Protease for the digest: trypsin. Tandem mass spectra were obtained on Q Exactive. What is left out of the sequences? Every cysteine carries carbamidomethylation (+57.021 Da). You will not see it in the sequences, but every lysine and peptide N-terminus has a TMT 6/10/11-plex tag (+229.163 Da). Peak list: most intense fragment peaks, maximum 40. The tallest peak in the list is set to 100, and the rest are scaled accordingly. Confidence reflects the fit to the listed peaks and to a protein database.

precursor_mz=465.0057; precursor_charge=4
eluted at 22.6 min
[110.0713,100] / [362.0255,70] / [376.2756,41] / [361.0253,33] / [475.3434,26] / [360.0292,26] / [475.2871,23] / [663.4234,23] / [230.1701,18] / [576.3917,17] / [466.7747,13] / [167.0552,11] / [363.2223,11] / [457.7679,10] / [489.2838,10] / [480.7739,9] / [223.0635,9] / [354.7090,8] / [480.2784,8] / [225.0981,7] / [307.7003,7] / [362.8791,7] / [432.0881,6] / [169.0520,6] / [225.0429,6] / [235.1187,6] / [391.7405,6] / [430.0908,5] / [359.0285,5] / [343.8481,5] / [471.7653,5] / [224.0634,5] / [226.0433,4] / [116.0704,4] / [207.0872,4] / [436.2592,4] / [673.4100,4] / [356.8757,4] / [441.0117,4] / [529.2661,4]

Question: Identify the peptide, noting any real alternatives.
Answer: RNRS[+79.9663]PHHSTVK [0.98]

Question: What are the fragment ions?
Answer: y1 +K 376.2756, y2 +V 475.3434, y3 +T 576.3917, y4 +S 663.4234, b6^2+ 529.2661, y5-H2O^2+ 391.7405, b4-H3PO4^2+ 363.2223, b6-H3PO4^2+ 480.2784, int(HS-H2O) 207.0872, int(HS) 225.0981, int(PH) 235.1187, Imm-H 110.0713, cleaved tag 230.1701

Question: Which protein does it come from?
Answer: Smad nuclear-interacting protein 1 (SNIP1, Q8TAD8), residues 96 to 106.